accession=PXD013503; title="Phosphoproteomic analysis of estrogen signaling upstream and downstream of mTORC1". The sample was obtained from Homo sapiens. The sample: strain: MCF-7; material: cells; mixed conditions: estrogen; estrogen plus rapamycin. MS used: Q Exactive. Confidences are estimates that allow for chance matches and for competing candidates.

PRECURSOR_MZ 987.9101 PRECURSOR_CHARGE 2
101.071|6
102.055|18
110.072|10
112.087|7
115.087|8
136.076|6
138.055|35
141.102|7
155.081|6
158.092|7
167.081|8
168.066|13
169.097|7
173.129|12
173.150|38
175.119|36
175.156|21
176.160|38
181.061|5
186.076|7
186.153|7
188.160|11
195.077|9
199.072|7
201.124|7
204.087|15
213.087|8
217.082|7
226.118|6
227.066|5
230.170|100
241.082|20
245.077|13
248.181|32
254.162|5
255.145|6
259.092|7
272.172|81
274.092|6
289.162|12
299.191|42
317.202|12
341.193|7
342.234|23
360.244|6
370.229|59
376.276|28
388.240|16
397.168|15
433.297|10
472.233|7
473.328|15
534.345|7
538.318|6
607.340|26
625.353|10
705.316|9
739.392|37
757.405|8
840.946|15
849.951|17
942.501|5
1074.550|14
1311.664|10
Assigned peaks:
ion	m/z
imm. H	110.072
imm. R-NH3	112.087
y1-NH3	158.092
y1	175.119
intact tag	230.170
y2-H2O	254.162
y2-NH3	255.145
y2	272.172
y3-H3PO4	341.193
b2-H3PO4	370.229
b1	397.168
y4-H3PO4	472.233
b4-H3PO4	538.318
b5-H3PO4	705.316
y7-H3PO4	739.392
y10-H3PO4	1074.550
Peptide candidates:
  [TMT6plex]-S[Phospho]APAS[Phospho]PTHPGLMS[Phospho]PR	95%
Elemental formula: C72[13C]4H127N21[15N]O31P3S; Precursor error: -1.0 ppm; Explained intensity: 38%; Cleavages seen: 3 of 14; Protein's organism: Homo sapiens